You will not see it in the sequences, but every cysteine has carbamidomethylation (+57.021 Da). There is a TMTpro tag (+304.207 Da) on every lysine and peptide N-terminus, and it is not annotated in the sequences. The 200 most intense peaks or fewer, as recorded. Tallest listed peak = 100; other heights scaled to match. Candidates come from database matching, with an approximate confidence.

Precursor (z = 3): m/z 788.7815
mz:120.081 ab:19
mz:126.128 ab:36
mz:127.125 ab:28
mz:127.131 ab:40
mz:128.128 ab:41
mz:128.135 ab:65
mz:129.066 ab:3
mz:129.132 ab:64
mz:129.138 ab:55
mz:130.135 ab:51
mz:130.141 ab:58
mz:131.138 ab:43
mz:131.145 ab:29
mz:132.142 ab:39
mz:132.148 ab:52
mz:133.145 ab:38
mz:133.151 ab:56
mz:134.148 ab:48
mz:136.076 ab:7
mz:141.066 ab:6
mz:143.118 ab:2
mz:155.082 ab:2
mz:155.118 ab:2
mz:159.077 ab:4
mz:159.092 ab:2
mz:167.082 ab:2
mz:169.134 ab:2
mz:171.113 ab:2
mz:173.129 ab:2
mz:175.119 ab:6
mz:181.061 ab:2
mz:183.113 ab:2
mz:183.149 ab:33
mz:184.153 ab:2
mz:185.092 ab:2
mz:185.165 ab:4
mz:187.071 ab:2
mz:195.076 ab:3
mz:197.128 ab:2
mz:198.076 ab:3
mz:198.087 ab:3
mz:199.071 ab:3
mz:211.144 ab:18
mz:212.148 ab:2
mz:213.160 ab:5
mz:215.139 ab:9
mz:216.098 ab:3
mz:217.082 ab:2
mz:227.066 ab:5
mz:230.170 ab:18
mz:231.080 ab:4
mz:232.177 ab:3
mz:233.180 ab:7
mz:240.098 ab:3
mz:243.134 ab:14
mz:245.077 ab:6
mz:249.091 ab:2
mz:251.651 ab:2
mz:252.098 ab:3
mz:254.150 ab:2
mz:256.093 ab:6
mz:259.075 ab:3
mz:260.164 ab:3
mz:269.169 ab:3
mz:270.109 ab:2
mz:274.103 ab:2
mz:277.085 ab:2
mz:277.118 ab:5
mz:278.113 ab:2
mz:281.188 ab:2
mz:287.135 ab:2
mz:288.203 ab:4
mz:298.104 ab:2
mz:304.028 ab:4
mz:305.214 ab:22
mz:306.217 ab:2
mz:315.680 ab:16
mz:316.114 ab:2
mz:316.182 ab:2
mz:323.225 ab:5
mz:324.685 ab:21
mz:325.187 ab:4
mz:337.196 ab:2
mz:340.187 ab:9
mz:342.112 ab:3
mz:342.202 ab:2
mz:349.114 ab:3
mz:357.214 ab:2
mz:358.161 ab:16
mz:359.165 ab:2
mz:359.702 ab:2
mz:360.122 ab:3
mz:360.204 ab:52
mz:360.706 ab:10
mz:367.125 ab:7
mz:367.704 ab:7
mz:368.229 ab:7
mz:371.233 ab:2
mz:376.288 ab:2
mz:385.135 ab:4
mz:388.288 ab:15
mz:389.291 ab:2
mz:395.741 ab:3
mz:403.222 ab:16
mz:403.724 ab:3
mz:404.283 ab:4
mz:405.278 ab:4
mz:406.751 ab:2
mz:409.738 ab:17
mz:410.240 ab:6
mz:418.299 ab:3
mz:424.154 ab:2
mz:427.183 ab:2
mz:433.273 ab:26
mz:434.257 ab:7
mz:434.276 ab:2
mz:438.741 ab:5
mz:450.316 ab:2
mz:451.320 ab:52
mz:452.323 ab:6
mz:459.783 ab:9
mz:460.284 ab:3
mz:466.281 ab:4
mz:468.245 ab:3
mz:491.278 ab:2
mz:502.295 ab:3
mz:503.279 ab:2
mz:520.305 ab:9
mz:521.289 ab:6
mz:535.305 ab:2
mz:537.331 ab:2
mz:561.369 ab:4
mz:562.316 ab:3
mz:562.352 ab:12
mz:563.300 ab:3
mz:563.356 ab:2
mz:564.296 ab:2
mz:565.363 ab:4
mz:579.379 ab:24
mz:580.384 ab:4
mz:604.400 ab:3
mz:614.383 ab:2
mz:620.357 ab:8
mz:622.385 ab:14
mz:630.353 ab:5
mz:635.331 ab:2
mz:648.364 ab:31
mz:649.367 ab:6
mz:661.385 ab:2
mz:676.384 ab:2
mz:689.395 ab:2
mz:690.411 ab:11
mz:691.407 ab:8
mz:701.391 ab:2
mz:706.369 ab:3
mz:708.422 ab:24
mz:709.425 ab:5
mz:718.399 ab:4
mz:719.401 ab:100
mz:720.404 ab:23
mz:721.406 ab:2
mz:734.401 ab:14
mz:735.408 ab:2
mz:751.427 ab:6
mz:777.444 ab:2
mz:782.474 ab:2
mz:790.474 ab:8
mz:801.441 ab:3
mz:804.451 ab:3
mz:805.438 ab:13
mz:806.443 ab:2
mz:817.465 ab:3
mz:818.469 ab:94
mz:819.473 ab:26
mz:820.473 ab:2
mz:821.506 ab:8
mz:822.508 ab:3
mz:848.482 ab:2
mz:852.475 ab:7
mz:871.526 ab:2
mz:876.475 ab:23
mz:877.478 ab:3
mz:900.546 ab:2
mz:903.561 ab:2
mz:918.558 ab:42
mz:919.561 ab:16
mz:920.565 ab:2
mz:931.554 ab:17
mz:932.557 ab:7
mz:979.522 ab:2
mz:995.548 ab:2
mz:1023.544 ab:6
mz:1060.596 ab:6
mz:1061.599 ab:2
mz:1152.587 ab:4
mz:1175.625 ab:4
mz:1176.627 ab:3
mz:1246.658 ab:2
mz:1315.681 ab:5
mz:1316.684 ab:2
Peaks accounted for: 451.320 is y1 +K; 579.379 is y2 +Q; 708.422 is y3 +E; 821.506 is y4 +L; 918.558 is y5 +P; 459.783 is y5++; 433.273 is b1 +Q; 520.305 is b2 +S; 648.364 is b3 +Q; 719.401 is b4 +A; 818.469 is b5 +V; 931.554 is b6 +I; 1060.596 is b7 +E; 1175.625 is b8 +D; 1246.658 is b9 +A; 561.369 is y2-H2O; 562.352 is y2-NH3; 690.411 is y3-H2O; 900.546 is y5-H2O; 502.295 is b2-H2O; 503.279 is b2-NH3; 630.353 is b3-H2O; 701.391 is b4-H2O; 801.441 is b5-NH3; 1315.681 is b10-H2O; 405.278 is a1; 691.407 is a4; 790.474 is a5; 903.561 is a6; 141.066 is AS-H2O internal; 143.118 is AV-CO internal; 159.077 is AS internal; 171.113 is AV internal; 183.149 is LP-CO internal; 185.165 is VI-CO internal; 187.071 is DA internal; 198.087 is SQ-H2O internal; 211.144 is LP internal; 213.160 is VI internal; 215.139 is IE-CO internal; 216.098 is SQ internal; 217.082 is ED-CO internal; 227.066 is ED-H2O internal; 243.134 is IE internal; 245.077 is ED internal; 256.093 is DAS-H2O internal; 274.103 is DAS internal; 287.135 is SQA internal; 298.104 is EDA-H2O internal; 316.114 is EDA internal; 340.187 is PLE internal; 342.202 is VIE internal; 358.161 is IED internal; 468.245 is PLEQ internal; 305.214 is tag ion; 126.128 is tag reporter; 127.125 is tag reporter; 127.131 is tag reporter; 128.128 is tag reporter; 128.135 is tag reporter; 129.132 is tag reporter; 129.138 is tag reporter; 130.135 is tag reporter; 130.141 is tag reporter; 131.138 is tag reporter; 131.145 is tag reporter; 132.142 is tag reporter; 132.148 is tag reporter; 133.145 is tag reporter; 133.151 is tag reporter; 134.148 is tag reporter; 184.153 is LP-CO internal M+1; 212.148 is LP internal M+1; 306.217 is tag ion M+1; 359.165 is IED internal M+1; 434.276 is b1 M+1; 452.323 is y1 M+1; 460.284 is y5++ M+1; 563.356 is y2-NH3 M+1; 580.384 is y2 M+1; 649.367 is b3 M+1; 709.425 is y3 M+1; 720.404 is b4 M+1; 721.406 is b4 M+2; 819.473 is b5 M+1; 820.473 is b5 M+2; 822.508 is y4 M+1; 919.561 is y5 M+1; 920.565 is y5 M+2; 932.557 is b6 M+1; 1061.599 is b7 M+1; 1176.627 is b8 M+1; 1316.684 is b10-H2O M+1
Candidates:
1) QSQAVIEDASLPLEQK (99%)
PTMs: only the fixed ones | Formula: C91[13C]14H176N22[15N]4O34 | Bonds covered: 14 of 15 | Order not fixed by the main ion series: S10-L11

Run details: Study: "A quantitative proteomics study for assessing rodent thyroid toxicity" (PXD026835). The biological source of the sample is Rattus norvegicus. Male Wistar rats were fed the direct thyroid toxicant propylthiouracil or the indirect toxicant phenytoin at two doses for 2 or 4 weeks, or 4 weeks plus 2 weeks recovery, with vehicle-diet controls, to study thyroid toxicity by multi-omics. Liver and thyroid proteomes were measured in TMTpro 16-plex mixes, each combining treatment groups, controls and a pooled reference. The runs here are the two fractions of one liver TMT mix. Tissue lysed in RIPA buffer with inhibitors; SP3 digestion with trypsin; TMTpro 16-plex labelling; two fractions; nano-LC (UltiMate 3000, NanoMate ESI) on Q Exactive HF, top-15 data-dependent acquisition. Sample conditions: strain: Wistar (RjHan:WI), male; material: liver; fraction: 2. enzyme=trypsin. MS2 spectra: HCD, acquired on Q Exactive HF.